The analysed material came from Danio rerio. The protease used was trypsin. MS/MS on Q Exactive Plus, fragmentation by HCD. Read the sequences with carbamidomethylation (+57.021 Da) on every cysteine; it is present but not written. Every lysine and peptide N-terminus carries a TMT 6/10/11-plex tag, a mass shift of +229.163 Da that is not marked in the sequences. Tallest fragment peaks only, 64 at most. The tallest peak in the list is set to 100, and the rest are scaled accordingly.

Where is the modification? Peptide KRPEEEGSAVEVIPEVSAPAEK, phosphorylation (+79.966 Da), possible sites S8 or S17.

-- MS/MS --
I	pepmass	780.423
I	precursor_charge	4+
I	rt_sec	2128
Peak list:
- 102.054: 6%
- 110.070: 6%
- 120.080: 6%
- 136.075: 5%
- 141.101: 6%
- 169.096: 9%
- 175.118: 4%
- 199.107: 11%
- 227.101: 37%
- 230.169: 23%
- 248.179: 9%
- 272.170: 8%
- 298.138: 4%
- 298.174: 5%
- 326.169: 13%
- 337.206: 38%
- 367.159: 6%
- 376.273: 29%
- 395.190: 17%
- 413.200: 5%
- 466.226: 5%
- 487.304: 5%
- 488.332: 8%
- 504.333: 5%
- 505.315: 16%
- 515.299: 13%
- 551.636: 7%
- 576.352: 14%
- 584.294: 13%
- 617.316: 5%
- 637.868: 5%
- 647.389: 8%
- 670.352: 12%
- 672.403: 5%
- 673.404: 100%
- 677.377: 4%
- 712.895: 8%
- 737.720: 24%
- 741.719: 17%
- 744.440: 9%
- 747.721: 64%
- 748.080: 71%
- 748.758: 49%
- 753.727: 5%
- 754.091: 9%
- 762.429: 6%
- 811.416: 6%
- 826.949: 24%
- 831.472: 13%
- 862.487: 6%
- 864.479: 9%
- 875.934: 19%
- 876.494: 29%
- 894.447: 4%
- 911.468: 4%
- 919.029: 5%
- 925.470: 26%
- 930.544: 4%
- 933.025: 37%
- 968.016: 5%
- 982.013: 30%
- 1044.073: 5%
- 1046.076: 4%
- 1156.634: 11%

Assigned site S8: KRPEEEGS(ph)AVEVIPEVSAPAEK. The evidence from b11++ at 875.934, b12++ at 925.470 and b13++ at 982.013 fits S8 and not S17.

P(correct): 99%
Fragment annotation:
- y4, 673.404
- y4++, 337.206
- b13-H3PO4++, 933.025
- PE internal, 227.101
- b13++, 982.013
- y1, 376.273
- b12++, 925.470
- b11-H3PO4++, 826.949
- tag ion, 230.169
- b11++, 875.934
- y2, 505.315
- y3, 576.352
- b11+++, 584.294
- PEV internal, 326.169
- y6, 831.472
- y9, 1156.634
- PE-CO internal, 199.107
- y5, 744.440
- AP internal, 169.096
- b9-H3PO4++, 712.895
- AP-CO internal, 141.101
- b10++, 811.416
- b10-H3PO4++, 762.429
- immonium E, 102.054
- b12+++, 617.316
- PEVS internal, 413.200
- y2-H2O, 487.304
- PAE internal, 298.138
- b8-H3PO4++, 677.377
- b15-H3PO4++, 1046.076
- y7, 930.544